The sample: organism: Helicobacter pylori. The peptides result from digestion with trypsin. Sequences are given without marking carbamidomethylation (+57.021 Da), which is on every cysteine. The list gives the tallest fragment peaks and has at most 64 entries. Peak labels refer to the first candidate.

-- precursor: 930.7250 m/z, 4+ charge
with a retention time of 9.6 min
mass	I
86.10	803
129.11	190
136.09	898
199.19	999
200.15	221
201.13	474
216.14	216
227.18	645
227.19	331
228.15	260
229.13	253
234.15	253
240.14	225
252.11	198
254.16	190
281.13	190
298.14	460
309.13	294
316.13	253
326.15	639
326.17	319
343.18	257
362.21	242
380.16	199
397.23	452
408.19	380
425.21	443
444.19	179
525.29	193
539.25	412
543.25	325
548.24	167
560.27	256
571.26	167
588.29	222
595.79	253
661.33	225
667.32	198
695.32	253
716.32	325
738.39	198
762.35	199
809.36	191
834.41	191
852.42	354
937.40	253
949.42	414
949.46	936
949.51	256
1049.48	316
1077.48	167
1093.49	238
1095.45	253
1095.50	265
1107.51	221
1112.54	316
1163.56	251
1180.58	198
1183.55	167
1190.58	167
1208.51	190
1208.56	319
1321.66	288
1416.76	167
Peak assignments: 227.18 [b2], 362.21 [y4], 738.39 [y7], 834.41 [y9-H2O], 852.42 [y9], 949.46 [y10], 1095.50 [y11-NH3], 1112.54 [y11], 1183.55 [y12], 1416.76 [b13-H2O]
Candidate peptides: {"LILPSMIEHNQGTIINLGSIAGTYAYPGGNVYGASK": "60%"}
Measured neutral mass: 3718.871 Da